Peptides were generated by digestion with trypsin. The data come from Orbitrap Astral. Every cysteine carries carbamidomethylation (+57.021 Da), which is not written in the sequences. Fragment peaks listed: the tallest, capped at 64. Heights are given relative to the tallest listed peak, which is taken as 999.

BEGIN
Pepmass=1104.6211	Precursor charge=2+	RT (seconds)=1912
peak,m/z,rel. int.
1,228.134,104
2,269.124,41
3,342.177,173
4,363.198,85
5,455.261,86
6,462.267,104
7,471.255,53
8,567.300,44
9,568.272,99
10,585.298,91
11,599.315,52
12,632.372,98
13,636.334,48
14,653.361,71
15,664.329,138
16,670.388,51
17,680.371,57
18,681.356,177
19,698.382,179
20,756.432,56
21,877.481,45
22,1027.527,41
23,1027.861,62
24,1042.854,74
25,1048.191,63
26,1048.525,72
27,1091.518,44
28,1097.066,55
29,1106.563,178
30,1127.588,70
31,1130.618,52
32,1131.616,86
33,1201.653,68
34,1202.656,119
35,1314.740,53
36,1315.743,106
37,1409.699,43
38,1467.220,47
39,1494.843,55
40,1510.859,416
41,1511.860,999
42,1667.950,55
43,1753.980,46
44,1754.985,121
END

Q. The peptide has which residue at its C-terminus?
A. That is arginine (R).

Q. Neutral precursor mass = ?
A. With 1.00728 as the proton mass, (m/z − 1.00728) × 2 = 2207.228 Da.

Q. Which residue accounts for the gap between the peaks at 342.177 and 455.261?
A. Gap 113.084: leucine or isoleucine (L/I), residue mass 113.084.

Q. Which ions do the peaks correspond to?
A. 228.134 b2 | 342.177 b3 | 363.198 y3 | 455.261 b4 | 462.267 y4 | 599.315 b6 | 632.372 y6 | 670.388 a7 | 680.371 b7-H2O | 681.356 b7-NH3 | 698.382 b7 | 1130.618 y11 | 1201.653 y12 | 1314.740 y13 | 1510.859 y15 | 1753.980 y18

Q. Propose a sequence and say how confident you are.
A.
  LNNISGVPVLANGDLVGIVTSR [firm]

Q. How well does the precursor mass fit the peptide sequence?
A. Theoretical m/z 1104.6210; mass error +0.1 ppm.

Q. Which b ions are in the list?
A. b2, b3, b4, b6 and b7.